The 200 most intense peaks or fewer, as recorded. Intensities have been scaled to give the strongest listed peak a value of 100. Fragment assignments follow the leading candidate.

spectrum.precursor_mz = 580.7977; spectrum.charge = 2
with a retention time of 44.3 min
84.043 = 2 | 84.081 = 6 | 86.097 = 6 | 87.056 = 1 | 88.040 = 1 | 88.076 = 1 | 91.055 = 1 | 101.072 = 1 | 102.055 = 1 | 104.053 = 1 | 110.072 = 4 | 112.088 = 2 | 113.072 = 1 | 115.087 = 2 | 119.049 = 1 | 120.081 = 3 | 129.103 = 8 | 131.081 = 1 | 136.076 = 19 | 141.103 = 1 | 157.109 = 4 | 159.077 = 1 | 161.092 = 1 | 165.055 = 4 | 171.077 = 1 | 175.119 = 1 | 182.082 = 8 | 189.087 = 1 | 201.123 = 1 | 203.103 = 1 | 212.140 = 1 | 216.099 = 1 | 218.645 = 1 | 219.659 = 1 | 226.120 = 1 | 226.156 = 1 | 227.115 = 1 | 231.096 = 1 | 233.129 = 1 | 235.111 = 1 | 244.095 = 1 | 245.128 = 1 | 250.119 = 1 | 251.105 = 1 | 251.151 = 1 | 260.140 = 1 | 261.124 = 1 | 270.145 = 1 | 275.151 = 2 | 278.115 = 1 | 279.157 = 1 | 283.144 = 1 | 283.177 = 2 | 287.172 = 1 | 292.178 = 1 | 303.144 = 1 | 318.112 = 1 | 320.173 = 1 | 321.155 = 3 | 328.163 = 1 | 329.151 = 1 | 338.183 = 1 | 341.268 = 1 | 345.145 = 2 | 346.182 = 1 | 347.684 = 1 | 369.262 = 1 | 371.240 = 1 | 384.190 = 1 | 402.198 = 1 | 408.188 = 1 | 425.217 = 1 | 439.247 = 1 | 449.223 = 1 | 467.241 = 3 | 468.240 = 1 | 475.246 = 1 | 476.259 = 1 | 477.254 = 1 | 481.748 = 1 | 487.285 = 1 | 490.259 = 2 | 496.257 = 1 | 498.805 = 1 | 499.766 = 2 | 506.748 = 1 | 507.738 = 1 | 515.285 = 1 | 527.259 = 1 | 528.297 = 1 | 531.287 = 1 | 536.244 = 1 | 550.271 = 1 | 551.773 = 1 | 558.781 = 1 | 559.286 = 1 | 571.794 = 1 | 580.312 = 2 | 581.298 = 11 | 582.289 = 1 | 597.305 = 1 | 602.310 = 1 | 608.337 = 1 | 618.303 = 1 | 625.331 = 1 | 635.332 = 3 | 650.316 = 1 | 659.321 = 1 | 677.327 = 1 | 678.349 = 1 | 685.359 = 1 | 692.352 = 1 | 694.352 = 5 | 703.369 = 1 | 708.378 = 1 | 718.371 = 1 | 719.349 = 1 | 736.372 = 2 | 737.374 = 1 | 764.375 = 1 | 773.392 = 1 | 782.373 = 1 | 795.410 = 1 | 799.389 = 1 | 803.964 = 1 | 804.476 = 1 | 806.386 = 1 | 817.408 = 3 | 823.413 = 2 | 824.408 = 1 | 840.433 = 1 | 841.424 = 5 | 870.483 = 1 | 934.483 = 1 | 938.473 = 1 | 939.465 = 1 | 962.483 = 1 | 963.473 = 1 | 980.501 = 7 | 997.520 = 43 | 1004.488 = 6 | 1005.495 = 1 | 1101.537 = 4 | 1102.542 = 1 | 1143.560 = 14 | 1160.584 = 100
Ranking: unassigned

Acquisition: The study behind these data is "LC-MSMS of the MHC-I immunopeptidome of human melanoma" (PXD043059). The origin of the sample is Homo sapiens. Conditions of this sample: extract: MHC class I immunoprecipitated peptides. Digestion protocol: none (no protease). The mass spectrometer was orbitrap.